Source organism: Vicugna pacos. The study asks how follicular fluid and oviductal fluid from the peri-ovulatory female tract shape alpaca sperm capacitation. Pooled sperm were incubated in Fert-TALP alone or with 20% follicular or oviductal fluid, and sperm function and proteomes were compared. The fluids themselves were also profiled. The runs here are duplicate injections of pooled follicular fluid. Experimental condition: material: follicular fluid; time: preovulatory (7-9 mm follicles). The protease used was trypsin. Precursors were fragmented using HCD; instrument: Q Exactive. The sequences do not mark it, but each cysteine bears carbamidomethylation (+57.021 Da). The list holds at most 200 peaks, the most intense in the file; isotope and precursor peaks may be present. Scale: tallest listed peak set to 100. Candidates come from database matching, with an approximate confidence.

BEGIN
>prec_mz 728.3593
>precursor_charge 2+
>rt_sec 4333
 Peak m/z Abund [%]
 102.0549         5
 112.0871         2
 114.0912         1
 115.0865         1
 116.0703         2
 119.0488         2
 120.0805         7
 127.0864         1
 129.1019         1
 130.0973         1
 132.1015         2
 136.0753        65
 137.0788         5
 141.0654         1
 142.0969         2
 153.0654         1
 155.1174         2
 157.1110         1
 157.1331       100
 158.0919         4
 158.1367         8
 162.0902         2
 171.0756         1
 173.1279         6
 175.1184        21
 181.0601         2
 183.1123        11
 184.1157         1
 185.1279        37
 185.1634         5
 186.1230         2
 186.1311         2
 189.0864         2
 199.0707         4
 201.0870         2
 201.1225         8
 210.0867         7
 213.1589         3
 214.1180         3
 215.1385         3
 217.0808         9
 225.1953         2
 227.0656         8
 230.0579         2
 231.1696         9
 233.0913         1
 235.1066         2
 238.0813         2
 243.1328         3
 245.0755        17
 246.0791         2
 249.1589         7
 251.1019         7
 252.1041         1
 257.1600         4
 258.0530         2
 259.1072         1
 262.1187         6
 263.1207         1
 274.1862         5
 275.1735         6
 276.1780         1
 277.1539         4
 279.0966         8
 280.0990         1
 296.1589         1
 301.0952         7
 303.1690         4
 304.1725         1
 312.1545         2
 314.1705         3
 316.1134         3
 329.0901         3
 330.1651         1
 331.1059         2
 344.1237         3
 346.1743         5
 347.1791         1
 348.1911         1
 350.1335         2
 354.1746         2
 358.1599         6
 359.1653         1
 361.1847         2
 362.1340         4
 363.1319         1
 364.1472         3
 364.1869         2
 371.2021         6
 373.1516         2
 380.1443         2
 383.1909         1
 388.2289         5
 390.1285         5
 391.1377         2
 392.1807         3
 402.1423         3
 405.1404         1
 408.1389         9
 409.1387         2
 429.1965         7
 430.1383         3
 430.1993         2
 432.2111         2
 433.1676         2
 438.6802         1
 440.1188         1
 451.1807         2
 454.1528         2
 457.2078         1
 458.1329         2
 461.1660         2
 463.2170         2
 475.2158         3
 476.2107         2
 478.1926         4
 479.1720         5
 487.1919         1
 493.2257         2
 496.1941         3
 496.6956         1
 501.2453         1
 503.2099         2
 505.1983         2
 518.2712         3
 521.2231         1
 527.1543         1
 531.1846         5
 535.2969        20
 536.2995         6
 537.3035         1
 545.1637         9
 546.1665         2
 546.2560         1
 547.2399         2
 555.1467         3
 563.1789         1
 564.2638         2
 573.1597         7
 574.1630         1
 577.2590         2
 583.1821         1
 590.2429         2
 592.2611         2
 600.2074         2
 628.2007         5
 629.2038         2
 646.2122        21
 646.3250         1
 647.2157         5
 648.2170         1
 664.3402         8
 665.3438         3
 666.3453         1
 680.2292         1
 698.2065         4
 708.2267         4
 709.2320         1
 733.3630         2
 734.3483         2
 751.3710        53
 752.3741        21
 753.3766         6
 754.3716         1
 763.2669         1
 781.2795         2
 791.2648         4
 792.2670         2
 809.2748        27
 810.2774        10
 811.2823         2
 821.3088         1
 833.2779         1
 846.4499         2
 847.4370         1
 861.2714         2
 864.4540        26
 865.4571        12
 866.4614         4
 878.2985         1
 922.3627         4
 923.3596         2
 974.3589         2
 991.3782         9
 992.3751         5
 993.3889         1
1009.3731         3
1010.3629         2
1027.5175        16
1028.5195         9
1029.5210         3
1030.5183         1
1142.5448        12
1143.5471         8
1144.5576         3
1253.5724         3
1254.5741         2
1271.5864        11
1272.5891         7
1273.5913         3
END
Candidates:
#1 AIEDYISEFNVR: 0.99
PTMs: none | Calculated mass: 1454.7042 Da | Precursor mass error: -0.1 ppm | Organism: Vicugna pacos
Peak labels:
- imm(E), 102.0549
- imm(R-NH3), 112.0871
- imm(F), 120.0805
- imm(Y), 136.0753
- imm(Y) isotope, 137.0788
- a2, 157.1331
- y1-NH3, 158.0919
- a2 isotope, 158.1367
- int IS-CO, 173.1279
- y1, 175.1184
- int IS-H2O, 183.1123
- int IS-H2O isotope, 184.1157
- b2, 185.1279
- int NV-CO, 186.1230
- b2 isotope, 186.1311
- int SE-CO, 189.0864
- int SE-H2O, 199.0707
- int IS, 201.1225
- int NV, 214.1180
- int IE-CO, 215.1385
- int SE, 217.0808
- int ED-H2O, 227.0656
- int IE, 243.1328
- int ED, 245.0755
- int ED isotope, 246.0791
- int YI-CO, 249.1589
- int DY-CO, 251.1019
- int DY-CO isotope, 252.1041
- y2-NH3, 257.1600
- int FN, 262.1187
- int FN isotope, 263.1207
- y2, 274.1862
- int YI, 277.1539
- int DY, 279.0966
- int DY isotope, 280.0990
- b3-H2O, 296.1589
- int ISE-H2O, 312.1545
- b3, 314.1705
- int ISE, 330.1651
- int YIS-H2O, 346.1743
- int YIS-H2O isotope, 347.1791
- int IED, 358.1599
- int IED isotope, 359.1653
- int FNV, 361.1847
- int SEF, 364.1472
- int YIS, 364.1869
- y3-NH3, 371.2021
- y3, 388.2289
- int EDY-H2O, 390.1285
- int DYI, 392.1807
- int EDY, 408.1389
- int EDY isotope, 409.1387
- b4, 429.1965
- b4 isotope, 430.1993
- int SEFN, 478.1926
- int YISE, 493.2257
- y4-NH3, 518.2712
- int IEDY, 521.2231
- y4, 535.2969
- y4 isotope, 536.2995
- y4 2nd isotope, 537.3035
- a5, 564.2638
- b5, 592.2611
- y5-H2O, 646.3250
- y5, 664.3402
- y5 isotope, 665.3438
- y5 2nd isotope, 666.3453
- y6-H2O, 733.3630
- y6-NH3, 734.3483
- y6, 751.3710
- y6 isotope, 752.3741
- y6 2nd isotope, 753.3766
- y7-H2O, 846.4499
- y7, 864.4540
- y7 isotope, 865.4571
- y7 2nd isotope, 866.4614
- y8, 1027.5175
- y8 isotope, 1028.5195
- y8 2nd isotope, 1029.5210
- y8 3rd isotope, 1030.5183
- y9, 1142.5448
- y9 isotope, 1143.5471
- y9 2nd isotope, 1144.5576
- y10-H2O, 1253.5724
- y10-H2O isotope, 1254.5741
- y10, 1271.5864
- y10 isotope, 1272.5891
- y10 2nd isotope, 1273.5913